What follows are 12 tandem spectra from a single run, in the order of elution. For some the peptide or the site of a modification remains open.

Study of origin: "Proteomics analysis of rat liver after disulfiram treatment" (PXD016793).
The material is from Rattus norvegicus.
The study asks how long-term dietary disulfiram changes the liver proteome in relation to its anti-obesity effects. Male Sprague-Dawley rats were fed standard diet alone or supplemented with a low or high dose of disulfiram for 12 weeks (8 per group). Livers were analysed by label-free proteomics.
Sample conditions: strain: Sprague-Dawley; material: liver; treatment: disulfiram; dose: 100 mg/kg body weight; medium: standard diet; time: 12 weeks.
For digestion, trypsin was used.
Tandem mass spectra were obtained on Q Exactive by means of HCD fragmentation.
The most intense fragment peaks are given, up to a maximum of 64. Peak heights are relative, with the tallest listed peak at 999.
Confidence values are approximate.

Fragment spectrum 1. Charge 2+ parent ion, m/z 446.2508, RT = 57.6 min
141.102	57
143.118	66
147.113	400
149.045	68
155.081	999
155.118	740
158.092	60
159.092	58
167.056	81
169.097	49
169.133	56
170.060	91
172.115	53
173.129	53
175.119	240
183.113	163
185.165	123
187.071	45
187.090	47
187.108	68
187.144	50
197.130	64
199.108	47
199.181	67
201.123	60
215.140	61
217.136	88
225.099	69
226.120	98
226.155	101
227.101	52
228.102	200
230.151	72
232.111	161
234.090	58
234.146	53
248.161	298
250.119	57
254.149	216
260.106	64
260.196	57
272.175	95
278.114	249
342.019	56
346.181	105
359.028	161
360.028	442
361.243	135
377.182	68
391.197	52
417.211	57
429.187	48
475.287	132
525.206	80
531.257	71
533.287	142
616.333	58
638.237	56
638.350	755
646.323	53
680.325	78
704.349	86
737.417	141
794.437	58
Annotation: 147.113 y1, 155.081 b2, 226.155 a3, 230.151 y2-H2O, 248.161 y2, 254.149 b3, 361.243 y3, 377.182 internal VYN, 391.197 internal YNL, 417.211 b4, 475.287 y4, 531.257 b5, 638.350 y5, 737.417 y6, 794.437 y7
Leading candidate: (+26)-AGVYNLTK (confidence 0.90)
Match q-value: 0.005

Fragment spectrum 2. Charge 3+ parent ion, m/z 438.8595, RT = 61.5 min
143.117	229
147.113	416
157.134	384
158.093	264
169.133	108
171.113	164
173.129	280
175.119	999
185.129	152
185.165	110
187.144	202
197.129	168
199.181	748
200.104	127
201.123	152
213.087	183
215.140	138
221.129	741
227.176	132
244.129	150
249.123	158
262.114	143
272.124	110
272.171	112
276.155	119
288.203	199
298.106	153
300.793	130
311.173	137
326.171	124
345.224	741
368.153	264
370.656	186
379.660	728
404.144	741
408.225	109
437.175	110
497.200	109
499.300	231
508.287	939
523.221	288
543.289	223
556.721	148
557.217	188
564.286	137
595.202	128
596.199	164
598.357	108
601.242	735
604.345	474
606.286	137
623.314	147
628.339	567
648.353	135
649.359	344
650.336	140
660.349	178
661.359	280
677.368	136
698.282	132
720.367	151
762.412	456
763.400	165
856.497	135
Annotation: 157.134 a2, 158.093 y1-NH3, 175.119 y1, 185.129 b2, 288.203 y2, 345.224 y3, 437.175 y7^2+, 508.287 y4, 556.721 y9-H2O^2+, 557.217 y9-NH3^2+, 595.202 b5, 601.242 y10^2+, 606.286 y5-NH3, 623.314 y5, 720.367 y6
Leading candidate: LAQEDPDYGLR plus a calcium ion in place of two protons (+37.947 Da), site not determined (confidence 0.90)

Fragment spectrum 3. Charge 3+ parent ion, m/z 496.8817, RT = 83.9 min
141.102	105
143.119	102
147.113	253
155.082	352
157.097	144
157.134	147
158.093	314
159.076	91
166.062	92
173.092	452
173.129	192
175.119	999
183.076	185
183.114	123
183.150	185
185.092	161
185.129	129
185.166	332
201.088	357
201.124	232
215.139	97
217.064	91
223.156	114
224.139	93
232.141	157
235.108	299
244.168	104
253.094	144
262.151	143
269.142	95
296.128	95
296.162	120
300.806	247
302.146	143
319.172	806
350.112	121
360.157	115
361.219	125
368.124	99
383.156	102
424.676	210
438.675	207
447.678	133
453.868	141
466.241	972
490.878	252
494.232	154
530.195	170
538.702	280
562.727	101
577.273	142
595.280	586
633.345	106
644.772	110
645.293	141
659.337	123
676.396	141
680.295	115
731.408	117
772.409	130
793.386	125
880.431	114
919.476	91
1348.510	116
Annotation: 157.134 internal AL-CO, 158.093 y1-NH3, 173.092 a2, 175.119 y1, 183.076 b2-H2O, 185.129 internal AL, 201.088 b2, 232.141 y2, 235.108 internal FS, 296.162 b3-H2O, 302.146 y3-NH3, 319.172 y3, 453.868 y12^3+, 466.241 y4, 490.878 prec-H2O^3+, 530.195 y9-NH3^2+, 538.702 y9^2+, 577.273 y5-H2O, 595.280 y5, 644.772 y11^2+, 680.295 y12^2+
Leading candidate: EALVDQAEEFSGR, carrying a calcium ion in place of two protons (+37.947 Da) at an undetermined site (confidence 0.90)

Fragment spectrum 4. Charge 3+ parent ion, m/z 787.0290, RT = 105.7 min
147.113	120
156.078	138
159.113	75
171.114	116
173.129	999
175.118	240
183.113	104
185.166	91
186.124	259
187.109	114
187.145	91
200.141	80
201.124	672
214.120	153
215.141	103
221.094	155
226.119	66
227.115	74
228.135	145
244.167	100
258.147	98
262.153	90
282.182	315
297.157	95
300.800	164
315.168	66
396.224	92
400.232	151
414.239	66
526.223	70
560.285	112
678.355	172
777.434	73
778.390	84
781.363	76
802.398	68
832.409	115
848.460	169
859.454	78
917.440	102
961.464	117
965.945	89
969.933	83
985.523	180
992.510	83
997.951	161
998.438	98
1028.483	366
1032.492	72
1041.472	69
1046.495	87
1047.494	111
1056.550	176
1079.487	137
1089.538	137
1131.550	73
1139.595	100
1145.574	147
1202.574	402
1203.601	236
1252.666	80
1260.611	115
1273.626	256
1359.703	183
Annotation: 173.129 a2, 175.118 y1, 183.113 b2-H2O, 201.124 b2, 262.153 y2, 560.285 y5-NH3, 678.355 y6, 777.434 y7, 832.409 y15^2+, 848.460 y8, 965.945 y19-CH4SO^2+, 985.523 y9, 997.951 y19^2+, 1056.550 y10, 1079.487 y20^2+, 1139.595 y11-CH4SO, 1203.601 y11
Leading candidate: TVYGGGC(cam)SEMLM(ox)AHAVTMLASR at M+1 (confidence 0.95)
Chemical formula: C97H160N28O32S4
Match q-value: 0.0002

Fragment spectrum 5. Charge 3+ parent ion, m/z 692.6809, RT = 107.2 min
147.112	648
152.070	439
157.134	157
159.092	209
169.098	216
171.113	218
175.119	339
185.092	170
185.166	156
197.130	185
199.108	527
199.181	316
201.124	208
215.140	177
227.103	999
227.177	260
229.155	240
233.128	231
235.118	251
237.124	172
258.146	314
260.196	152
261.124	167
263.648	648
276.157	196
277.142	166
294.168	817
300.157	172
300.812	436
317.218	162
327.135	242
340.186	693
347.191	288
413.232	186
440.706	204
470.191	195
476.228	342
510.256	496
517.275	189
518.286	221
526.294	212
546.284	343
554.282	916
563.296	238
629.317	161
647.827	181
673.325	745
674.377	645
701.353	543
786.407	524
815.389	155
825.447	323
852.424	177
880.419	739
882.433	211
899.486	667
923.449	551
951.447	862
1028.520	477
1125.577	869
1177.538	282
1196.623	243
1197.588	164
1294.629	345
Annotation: none made
Leading candidate: unidentified

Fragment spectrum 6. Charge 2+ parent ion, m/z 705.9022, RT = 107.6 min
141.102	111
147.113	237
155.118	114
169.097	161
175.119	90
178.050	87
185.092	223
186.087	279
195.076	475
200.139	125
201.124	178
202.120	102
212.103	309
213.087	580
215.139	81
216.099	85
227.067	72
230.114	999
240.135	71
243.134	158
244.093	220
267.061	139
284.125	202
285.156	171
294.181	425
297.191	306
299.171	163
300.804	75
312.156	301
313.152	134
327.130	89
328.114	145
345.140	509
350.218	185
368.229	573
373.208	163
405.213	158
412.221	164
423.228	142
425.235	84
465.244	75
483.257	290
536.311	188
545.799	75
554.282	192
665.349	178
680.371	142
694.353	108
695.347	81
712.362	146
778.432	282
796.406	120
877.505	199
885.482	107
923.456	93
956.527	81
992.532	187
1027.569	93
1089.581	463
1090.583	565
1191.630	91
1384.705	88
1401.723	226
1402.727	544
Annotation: none made
Leading candidate: no confident match

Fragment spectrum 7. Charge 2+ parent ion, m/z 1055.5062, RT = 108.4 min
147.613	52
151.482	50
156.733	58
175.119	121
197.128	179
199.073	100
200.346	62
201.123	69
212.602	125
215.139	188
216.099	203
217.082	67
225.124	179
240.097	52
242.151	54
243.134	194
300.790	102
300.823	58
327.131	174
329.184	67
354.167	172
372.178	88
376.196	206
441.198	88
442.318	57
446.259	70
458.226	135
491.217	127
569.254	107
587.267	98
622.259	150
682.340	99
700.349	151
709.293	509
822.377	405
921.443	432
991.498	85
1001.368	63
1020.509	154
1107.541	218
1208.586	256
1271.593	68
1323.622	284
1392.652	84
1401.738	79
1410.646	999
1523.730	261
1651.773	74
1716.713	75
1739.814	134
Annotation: 175.119 y1, 199.073 internal Q(deam)S-H2O, 201.123 internal IS, 215.139 a2, 216.099 internal SQ, 217.082 internal Q(deam)S, 225.124 b2-H2O, 242.151 internal QI, 243.134 b2, 354.167 b3-H2O, 372.178 b3, 376.196 y3, 441.198 b4-H2O, 458.226 internal LQ(deam)SQ, 491.217 y4, 569.254 b5-H2O, 587.267 b5, 622.259 y5, 682.340 b6-H2O, 700.349 b6, 709.293 y6, 822.377 y7, 921.443 y8, 1020.509 y9, 1107.541 y10, 1208.586 y11, 1271.593 b12-NH3, 1323.622 y12, 1392.652 y13-H2O, 1410.646 y13, 1523.730 y14, 1651.773 y15
Leading candidate: ELQ(deam)SQISDTSVVLSMDNSR (confidence 0.90); or ELQSQ(deam)ISDTSVVLSMDNSR (confidence 0.05)
Same sequence; the site is what is uncertain.
Chemical formula: C85H144N24O36S

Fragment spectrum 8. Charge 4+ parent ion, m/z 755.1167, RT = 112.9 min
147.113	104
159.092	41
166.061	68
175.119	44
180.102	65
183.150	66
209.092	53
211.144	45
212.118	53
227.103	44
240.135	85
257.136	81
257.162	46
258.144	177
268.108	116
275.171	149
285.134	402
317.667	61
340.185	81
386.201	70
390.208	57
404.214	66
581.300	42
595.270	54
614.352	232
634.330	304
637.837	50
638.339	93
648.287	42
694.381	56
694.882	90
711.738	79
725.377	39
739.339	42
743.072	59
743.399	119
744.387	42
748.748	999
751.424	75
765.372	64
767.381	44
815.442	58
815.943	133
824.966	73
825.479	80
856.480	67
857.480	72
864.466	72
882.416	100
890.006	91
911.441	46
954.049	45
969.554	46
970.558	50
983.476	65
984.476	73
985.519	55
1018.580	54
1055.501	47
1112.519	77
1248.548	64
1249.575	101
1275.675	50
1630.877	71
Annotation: 175.119 y1, 257.136 a2, 285.134 b2, 317.667 y6^2+, 390.208 y4, 634.330 y6, 648.287 b5, 739.339 internal PEHFLD, 765.372 y7, 911.441 y24^3+, 983.476 y9, 984.476 y9 isotope, 1112.519 y10, 1249.575 y11
Leading candidate: FHPEHFLDAQGNFVKHEAFMPFSAGR at M+1 (confidence 0.85); or something unlisted (confidence 0.15)
Chemical formula: C140H194N38O36S
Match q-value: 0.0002

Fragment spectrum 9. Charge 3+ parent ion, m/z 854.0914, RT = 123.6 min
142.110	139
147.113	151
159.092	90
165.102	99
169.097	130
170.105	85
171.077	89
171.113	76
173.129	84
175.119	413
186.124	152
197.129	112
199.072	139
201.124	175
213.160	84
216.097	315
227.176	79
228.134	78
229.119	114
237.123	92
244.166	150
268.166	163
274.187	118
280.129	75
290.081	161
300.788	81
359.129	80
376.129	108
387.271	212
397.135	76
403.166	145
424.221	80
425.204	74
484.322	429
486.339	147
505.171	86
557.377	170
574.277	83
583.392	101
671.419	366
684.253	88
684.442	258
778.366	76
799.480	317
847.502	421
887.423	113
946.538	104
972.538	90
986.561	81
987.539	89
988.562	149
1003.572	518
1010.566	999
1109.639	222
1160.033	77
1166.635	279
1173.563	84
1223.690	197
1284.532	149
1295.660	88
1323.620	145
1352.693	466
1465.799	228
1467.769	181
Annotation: 175.119 y1, 199.072 b2-NH3, 216.097 b2, 274.187 y2, 376.129 b3, 387.271 y3, 403.166 internal C(cam)EL, 486.339 y4, 505.171 b4, 557.377 y5, 671.419 y6, 799.480 y7, 946.538 y8, 1003.572 y9, 1166.635 y10, 1295.660 y11, 1352.693 y12
Leading candidate: TNC(cam)ELYEK(cam)LGEYGFQNAVLVR (confidence 0.65); or TNC(cam)ELYE(cam)KLGEYGFQNAVLVR (confidence 0.10); or something unlisted (confidence 0.25)
Same sequence; the site is what is uncertain.

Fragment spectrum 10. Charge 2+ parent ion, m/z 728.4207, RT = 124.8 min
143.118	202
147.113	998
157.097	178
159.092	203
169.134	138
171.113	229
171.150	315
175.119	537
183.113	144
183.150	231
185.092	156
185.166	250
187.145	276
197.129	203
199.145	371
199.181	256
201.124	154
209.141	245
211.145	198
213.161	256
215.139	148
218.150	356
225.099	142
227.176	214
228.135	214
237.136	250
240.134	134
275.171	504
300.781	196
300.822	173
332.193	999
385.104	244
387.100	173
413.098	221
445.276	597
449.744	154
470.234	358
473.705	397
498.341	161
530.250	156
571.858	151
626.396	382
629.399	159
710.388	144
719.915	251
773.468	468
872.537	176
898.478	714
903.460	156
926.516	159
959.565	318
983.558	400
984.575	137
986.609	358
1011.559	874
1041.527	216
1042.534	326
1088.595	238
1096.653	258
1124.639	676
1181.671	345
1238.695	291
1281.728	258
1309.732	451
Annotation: 143.118 internal LG-CO, 147.113 y1, 157.097 a2, 171.113 internal LG, 185.092 b2, 199.181 internal IL-CO, 201.124 y2-NH3, 218.150 y2, 227.176 internal IL, 228.135 internal LGG, 275.171 y3, 332.193 y4, 445.276 y5, 449.744 b8^2+, 470.234 b4, 571.858 y11^2+, 629.399 y7, 719.915 prec-NH3^2+, 898.478 b8, 986.609 y10, 1011.559 b9, 1096.653 a10, 1124.639 b10, 1181.671 b11, 1238.695 b12, 1281.728 a13, 1309.732 b13
Leading candidate: SPERPFLAILGGAK (confidence 0.99)
Chemical formula: C67H110N18O18
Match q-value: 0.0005

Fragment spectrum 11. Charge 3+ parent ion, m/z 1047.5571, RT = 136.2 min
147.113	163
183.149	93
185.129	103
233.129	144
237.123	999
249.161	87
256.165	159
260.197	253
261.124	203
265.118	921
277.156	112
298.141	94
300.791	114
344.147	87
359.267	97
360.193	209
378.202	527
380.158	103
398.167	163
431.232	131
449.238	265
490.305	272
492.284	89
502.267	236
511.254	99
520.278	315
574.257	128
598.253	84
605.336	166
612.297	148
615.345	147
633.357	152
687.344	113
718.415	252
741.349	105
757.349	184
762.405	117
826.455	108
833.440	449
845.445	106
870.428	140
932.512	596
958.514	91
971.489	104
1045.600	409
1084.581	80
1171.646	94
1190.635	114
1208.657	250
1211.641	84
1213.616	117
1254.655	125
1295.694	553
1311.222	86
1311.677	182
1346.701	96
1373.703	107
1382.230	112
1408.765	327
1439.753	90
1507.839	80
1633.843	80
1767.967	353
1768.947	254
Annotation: 147.113 y1, 185.129 internal LA, 233.129 internal PY-CO, 237.123 a2, 249.161 internal YL-CO, 256.165 internal LAA, 260.197 y2, 261.124 internal PY, 265.118 b2, 277.156 internal YL, 344.147 internal DLD, 359.267 y3, 360.193 b3-H2O, 378.202 b3, 398.167 internal DN(-nh3)GK, 431.232 b4-H2O, 449.238 b4, 490.305 y4, 492.284 a5, 502.267 b5-H2O, 520.278 b5, 605.336 y5, 615.345 b6-H2O, 633.357 b6, 687.344 b13^2+, 718.415 y6, 762.405 b7, 833.440 y7, 845.445 b8-H2O, 932.512 y8, 958.514 b9-H2O, 1045.600 y9, 1190.635 y10-H2O, 1208.657 y10, 1254.655 y22^2+, 1295.694 y11, 1346.701 y24^2+, 1373.703 b13, 1382.230 y25^2+, 1408.765 y12, 1507.839 y13, 1767.967 y15
Leading candidate: TYLAALETLDN(-nh3)GKPYVISYLVDLDMVLK (confidence 0.70); or something unlisted (confidence 0.30)

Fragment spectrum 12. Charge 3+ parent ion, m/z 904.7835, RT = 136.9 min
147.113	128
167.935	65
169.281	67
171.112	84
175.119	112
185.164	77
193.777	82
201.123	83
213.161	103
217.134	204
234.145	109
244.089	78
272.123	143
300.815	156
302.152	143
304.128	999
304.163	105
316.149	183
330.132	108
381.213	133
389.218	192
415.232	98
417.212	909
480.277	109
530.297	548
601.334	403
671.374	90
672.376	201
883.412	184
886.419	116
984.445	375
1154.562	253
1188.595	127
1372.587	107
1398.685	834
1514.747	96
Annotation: 147.113 y1, 171.112 internal AV, 234.145 y2, 272.123 internal AAE, 302.152 internal PFG, 304.128 b2, 330.132 internal VDD, 381.213 y3, 389.218 a3, 415.232 internal IPFG, 417.212 b3, 480.277 y4, 530.297 b4, 601.334 b5, 672.376 b6, 883.412 y8, 1154.562 y11, 1398.685 y13
Leading candidate: (fo)-QFLLAAEAVDDIPFGITSNSDVFSK (confidence 0.90)
Chemical formula: C123H186N28O41
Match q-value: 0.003